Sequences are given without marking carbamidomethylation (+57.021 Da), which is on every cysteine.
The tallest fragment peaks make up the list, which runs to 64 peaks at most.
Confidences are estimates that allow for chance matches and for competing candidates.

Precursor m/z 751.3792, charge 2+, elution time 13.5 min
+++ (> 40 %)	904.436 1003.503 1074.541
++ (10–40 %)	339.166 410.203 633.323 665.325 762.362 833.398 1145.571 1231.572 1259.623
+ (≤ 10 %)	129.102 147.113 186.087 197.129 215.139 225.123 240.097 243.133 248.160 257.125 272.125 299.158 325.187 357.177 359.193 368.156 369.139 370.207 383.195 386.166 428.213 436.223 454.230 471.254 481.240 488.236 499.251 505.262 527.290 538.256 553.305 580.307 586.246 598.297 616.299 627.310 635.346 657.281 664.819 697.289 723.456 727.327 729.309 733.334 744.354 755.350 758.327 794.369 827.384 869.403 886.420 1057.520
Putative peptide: ELNAAVAAEQQETK (prob. 99%)
Elemental formula: C62H104N18O25; Error: +1.2 ppm; Bond coverage: 11 of 13; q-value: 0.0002; Measured neutral mass: 1500.744 Da; Residues whose order the peaks leave open: E1-L2, Q11-E12
Peak assignments:
129.102 → y_1-18
147.113 → y_1
186.087 → internal-NA
215.139 → a_2
225.123 → b_2-18
243.133 → b_2
248.160 → y_2
257.125 → internal-QQ
272.125 → internal-AAE
339.166 → b_3-18
357.177 → b_3
359.193 → y_3-18
368.156 → internal-EQQ-18
370.207 → internal-LNAA
386.166 → internal-EQQ
410.203 → b_4-18
428.213 → b_4
471.254 → a_5
481.240 → b_5-18
488.236 → y_4-17
499.251 → b_5
505.262 → y_4
580.307 → b_6-18
616.299 → y_5-17
633.323 → y_5
744.354 → y_6-18
762.362 → y_6
833.398 → y_7
886.420 → y_8-18
904.436 → y_8
1003.503 → y_9
1057.520 → y_10-17
1074.541 → y_10
1145.571 → y_11
1259.623 → y_12

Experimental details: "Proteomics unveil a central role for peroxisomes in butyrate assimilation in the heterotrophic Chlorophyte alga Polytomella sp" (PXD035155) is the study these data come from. Organism(s): Polytomella sp. SAG 198.80. Sample details: strain: SAG 198.80; material: cells; medium: HBP medium with butyrate (1 gC/L); time: exponential growth phase. Proteins were subjected to digestion with trypsin. MS used: Q Exactive HF.